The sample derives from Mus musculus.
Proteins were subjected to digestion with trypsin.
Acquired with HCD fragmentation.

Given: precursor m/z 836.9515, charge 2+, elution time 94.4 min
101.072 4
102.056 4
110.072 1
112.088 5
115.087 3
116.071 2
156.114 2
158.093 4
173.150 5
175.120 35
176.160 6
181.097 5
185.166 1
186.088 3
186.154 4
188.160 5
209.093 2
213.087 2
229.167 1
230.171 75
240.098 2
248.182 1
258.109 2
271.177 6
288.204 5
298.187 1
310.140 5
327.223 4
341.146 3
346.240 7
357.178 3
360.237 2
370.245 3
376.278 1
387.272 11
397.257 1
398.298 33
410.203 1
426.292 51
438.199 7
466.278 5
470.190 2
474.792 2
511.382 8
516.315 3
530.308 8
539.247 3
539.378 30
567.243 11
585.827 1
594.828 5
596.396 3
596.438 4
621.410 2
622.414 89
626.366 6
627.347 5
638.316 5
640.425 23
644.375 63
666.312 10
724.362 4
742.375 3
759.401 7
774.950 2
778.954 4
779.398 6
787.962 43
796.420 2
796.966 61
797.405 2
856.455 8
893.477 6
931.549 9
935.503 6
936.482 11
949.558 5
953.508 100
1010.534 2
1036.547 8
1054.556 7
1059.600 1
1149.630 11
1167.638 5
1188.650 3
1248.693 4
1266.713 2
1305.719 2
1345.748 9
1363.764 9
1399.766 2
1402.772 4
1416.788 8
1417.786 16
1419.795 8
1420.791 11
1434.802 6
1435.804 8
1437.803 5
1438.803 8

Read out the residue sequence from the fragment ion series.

A neutral mass of 1671.888 Da follows from the precursor at m/z 836.9515 with charge 2+.

The y ions, taken from the C-terminus, build up from water plus a proton (19.018):
y1 175.120: +156.102 = R
y2 288.204: +113.084 = L/I
y3 387.272: +99.068 = V
y4 516.315: +129.043 = E
y5 644.375: +128.060 = Q
y6 759.401: +115.026 = D
y7 856.455: +97.054 = P
y8 953.508: +97.053 = P
Remaining mass between the last y ion and MH+: 719.39 = a gap (residues unknown)

With a proton (1.007) as the starting point, the b ladder from the N-terminus reads:
b1 327.223: +326.216 = P with the terminal +229.16
b2 426.292: +99.069 = V
b3 539.378: +113.086 = L/I

Between the cleavages of b 539.378 and y 953.508, by the precursor mass: 181.02 = T(+79.97)

Spectrum assigned to (tmt)-PVLT(ph)PPDQEVIR (calc. 1671.880 Da). The masses do not tell L from I, so that choice is not read from the ladders.

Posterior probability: 0.99
Explained peaks: imm(Q) = 101.072, imm(E) = 102.056, imm(R-NH3) = 112.088, y1-NH3+ = 158.093, y1+ = 175.120, internal-PD = 213.087, cleaved tag = 230.171, internal-QE-H2O = 240.098, internal-QE = 258.109, y2-NH3+ = 271.177, y2+ = 288.204, internal-PPD = 310.140, b1+ = 327.223, internal-PDQ = 341.146, internal-QEV = 357.178, y3-NH3+ = 370.245, y3+ = 387.272, a2+ = 398.298, b2+ = 426.292, internal-PPDQ = 438.199, internal-PDQE = 470.190, a3+ = 511.382, y4+ = 516.315, b3+ = 539.378, internal-PPDQE = 567.243, b4-H3PO4+ = 622.414, y5-H2O+ = 626.366, y5-NH3+ = 627.347, y5+ = 644.375, internal-PPDQEV = 666.312, y6-NH3+ = 742.375, y6+ = 759.401, prec-H3PO4++ = 787.962, y7+ = 856.455, b7-H3PO4+ = 931.549, y8-H2O+ = 935.503, y8-NH3+ = 936.482, y8+ = 953.508, y9-H3PO4+ = 1036.547, b8-H3PO4+ = 1059.600, y10-H3PO4+ = 1149.630, b9-H3PO4+ = 1188.650, y11-H3PO4+ = 1248.693